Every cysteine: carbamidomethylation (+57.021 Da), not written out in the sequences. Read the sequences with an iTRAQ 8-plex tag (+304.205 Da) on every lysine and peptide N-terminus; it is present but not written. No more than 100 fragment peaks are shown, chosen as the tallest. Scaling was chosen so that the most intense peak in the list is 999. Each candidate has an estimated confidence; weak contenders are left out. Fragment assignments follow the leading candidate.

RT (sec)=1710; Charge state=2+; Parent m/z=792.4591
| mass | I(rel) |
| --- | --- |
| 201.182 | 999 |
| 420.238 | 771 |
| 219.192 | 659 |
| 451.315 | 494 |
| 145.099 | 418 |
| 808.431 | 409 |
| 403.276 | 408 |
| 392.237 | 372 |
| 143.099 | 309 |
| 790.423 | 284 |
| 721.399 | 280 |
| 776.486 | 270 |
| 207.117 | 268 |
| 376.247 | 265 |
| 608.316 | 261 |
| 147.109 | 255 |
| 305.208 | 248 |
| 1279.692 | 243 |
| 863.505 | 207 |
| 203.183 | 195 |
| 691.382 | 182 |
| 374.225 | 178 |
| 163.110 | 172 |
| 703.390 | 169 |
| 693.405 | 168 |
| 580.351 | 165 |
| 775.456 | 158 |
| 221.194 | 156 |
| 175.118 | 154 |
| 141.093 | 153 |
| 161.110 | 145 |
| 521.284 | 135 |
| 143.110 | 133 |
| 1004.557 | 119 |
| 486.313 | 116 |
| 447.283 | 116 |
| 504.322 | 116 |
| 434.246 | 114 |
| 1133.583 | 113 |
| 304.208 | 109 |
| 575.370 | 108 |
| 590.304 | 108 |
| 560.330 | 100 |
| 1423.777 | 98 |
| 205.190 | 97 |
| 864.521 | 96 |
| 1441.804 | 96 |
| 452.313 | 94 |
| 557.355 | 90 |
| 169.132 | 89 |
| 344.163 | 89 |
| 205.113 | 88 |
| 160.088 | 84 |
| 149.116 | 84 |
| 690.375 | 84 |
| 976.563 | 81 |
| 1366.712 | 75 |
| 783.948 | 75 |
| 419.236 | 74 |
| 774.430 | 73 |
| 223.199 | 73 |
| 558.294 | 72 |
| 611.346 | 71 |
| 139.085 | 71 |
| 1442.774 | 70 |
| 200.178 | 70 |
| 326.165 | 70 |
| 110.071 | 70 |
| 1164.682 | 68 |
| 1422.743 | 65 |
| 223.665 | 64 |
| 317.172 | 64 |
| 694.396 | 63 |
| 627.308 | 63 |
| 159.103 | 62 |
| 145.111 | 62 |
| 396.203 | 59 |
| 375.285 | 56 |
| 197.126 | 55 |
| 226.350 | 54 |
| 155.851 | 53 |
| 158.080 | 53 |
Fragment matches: 451.315 y1+ +K | 580.351 y2+ +E | 776.486 y4+ +PV | 863.505 y5+ +S | 1164.682 y8+ +TSL | 420.238 b1+ +D | 521.284 b2+ +T | 608.316 b3+ +S | 721.399 b4+ +L | 808.431 b5+ +S | 1004.557 b7+ +PV | 1133.583 b8+ +E | 590.304 b3-H2O+ | 703.390 b4-H2O+ | 790.423 b5-H2O+ | 392.237 a1+ | 693.405 a4+ | 783.948 precursor-NH3++
Rank 1: DTSLSPVEK (99%)
Mods: only the fixed ones; Calculated mass: 1582.9028 Da; Explained intensity: 33%; Cleavages seen: 7 of 8; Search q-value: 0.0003; From protein: Uncharacterized protein (C7M84_021550, A0A423U8I7); Residues: 699-707; Neutral mass: 1582.904 Da

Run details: Sample: Penaeus vannamei. The sample: material: hepatopancreas; treatment: white spot syndrome virus infection; time: 12 h post infection. Protease for the digest: trypsin. Analysis was carried out on Q Exactive HF.